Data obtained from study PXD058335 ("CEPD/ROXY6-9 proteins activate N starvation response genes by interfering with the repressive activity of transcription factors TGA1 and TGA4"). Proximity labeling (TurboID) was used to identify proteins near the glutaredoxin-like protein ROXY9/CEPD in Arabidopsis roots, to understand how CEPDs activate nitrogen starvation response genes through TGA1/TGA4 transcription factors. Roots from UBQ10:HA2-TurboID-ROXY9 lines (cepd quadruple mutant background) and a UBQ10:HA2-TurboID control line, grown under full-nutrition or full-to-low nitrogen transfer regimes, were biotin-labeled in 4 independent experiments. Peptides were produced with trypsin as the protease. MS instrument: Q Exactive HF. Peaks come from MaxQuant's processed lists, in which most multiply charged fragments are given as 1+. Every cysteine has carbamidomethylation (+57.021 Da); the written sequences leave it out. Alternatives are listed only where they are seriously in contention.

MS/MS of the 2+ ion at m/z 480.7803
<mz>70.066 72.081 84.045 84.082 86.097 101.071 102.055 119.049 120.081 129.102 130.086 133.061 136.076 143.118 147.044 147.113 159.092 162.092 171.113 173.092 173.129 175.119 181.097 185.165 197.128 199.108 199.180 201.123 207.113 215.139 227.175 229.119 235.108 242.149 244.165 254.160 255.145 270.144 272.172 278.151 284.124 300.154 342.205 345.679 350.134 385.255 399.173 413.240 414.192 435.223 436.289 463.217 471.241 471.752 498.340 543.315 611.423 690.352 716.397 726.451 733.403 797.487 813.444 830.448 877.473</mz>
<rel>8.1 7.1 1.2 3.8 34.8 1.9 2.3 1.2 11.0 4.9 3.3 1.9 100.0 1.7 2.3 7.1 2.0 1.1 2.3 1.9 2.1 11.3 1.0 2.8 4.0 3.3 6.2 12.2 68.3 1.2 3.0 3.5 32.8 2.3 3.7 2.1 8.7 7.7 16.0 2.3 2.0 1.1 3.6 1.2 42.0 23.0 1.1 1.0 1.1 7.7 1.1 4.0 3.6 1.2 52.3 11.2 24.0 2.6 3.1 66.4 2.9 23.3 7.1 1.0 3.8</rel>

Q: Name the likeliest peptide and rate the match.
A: YADIIIPR (0.99)

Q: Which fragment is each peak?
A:
  70.066 imm. P
  86.097 imm. L/I
  136.076 imm. Y
  175.119 y1
  199.180 internal-II-28
  201.123 internal-DI-28
  207.113 a2
  227.175 internal-II
  229.119 internal-DI
  235.108 b2
  254.160 y2-18
  255.145 y2-17
  272.172 y2
  300.154 internal-ADI
  342.205 internal-DII
  350.134 b3
  385.255 y3
  413.240 internal-ADII
  435.223 a4
  463.217 b4
  498.340 y4
  611.423 y5
  726.451 y6
  797.487 y7

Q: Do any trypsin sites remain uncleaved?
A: No missed sites.

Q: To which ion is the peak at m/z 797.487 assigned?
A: The peak at m/z 797.487 is the ion y7, which here means the last 7 residues (ADIIIPR), charge 1+.

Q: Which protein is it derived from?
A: Uridine kinase-like protein 3 (UKL3, Q8VYB2), residues 219 to 226; it is shared, with other genes numbering 9.

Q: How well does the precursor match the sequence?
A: Compared with the calculated m/z (480.7793), the error amounts to +2.1 ppm.